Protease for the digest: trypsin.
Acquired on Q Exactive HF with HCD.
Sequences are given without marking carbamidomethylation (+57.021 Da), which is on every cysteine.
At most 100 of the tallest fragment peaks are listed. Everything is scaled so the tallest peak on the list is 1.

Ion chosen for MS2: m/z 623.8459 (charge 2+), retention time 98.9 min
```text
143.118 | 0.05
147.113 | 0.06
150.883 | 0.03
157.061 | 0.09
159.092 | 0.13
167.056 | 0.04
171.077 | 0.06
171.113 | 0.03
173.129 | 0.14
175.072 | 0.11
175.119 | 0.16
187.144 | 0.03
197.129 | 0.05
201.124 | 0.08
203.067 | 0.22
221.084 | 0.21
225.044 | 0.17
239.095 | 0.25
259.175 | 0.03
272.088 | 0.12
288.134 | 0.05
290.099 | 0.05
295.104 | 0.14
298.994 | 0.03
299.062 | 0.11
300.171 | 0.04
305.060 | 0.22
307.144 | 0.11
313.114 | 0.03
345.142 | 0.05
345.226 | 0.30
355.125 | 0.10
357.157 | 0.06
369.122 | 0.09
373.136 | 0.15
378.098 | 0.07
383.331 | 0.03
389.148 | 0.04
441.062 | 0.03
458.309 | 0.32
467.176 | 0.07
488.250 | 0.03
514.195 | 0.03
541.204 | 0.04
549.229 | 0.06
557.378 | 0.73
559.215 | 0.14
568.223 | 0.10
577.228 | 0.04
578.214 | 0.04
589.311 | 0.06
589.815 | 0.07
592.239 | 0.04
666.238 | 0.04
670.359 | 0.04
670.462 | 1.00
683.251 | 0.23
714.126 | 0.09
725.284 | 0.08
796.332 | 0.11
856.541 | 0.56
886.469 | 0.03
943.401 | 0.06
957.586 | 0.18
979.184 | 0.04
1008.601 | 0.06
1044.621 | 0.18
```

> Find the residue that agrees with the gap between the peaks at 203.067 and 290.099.
The match is serine (S): gap 87.032, residue mass 87.032.

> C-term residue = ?
Arginine (R)

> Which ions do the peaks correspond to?
- y1 +R, 175.119
- y3 +GL, 345.226
- y4 +L, 458.309
- y5 +V, 557.378
- y6 +I, 670.462
- y7 +W, 856.541
- y8 +T, 957.586
- y9 +S, 1044.621
- b2 +SD, 203.067
- b3 +S, 290.099
- b5 +TW, 577.228
- b3-H2O, 272.088
- b4-H2O, 373.136
- b5-H2O, 559.215
- a2, 175.072
- a5, 549.229
- int. LG-CO, 143.118
- int. LG, 171.113
- int. TW, 288.134
- int. WI, 300.171
- int. STWI, 488.250
- immonium W, 159.092

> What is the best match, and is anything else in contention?
SDSTWIVLGLR, 99%
Further peaks fit a co-eluting peptide: TVM(ox)DDFAQFLDTCCK (3+, m/z 622.93): y1 147.113, b2 201.124, y2 307.144, y3 467.176, y4 568.223, b5 578.214, y5 683.251, b6 725.284, y6 796.332, y7 943.401